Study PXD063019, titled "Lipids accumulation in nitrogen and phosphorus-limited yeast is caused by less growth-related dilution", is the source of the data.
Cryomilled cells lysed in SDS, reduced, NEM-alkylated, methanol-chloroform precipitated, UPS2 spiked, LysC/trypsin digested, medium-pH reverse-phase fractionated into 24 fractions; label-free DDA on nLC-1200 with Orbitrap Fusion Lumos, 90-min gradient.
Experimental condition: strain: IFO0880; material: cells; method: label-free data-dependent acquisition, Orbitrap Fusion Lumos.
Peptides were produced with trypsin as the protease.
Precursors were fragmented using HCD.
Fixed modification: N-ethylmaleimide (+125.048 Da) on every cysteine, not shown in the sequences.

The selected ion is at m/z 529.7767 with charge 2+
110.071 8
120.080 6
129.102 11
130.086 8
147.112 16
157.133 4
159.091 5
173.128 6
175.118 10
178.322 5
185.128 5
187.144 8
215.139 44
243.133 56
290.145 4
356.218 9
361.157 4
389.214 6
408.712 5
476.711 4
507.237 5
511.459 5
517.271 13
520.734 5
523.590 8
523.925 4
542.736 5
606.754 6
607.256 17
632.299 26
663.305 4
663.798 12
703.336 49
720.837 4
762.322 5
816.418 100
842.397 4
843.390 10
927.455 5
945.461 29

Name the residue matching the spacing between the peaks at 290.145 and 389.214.
The two peaks differ by 99.069; this matches valine (V), residue mass 99.068.

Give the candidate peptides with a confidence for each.
IELADQVDR (confidence 0.99)

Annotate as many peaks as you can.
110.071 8 ?
120.080 6 ?
129.102 11 ?
130.086 8 ?
147.112 16 ?
157.133 4 int(LA-CO)
159.091 5 ?
173.128 6 ?
175.118 10 y(1)+
178.322 5 ?
185.128 5 int(LA)
187.144 8 ?
215.139 44 a(2)+
243.133 56 b(2)+
290.145 4 y(2)+
356.218 9 b(3)+
361.157 4 ?
389.214 6 y(3)+
408.712 5 y(7)++
476.711 4 ?
507.237 5 ?
511.459 5 ?
517.271 13 y(4)+
520.734 5 ?
523.590 8 ?
523.925 4 ?
542.736 5 ?
606.754 6 ?
607.256 17 ?
632.299 26 y(5)+
663.305 4 ?
663.798 12 ?
703.336 49 y(6)+
720.837 4 ?
762.322 5 ?
816.418 100 y(7)+
842.397 4 ?
843.390 10 ?
927.455 5 y(8)-H2O+
945.461 29 y(8)+

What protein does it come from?
RHTO0S20e00122g1_1 (RHTO0S_20e00122g, A0A061BFF9, Rhodotorula toruloides), residues 416 to 424 (not unique: other genes encoding it, 1).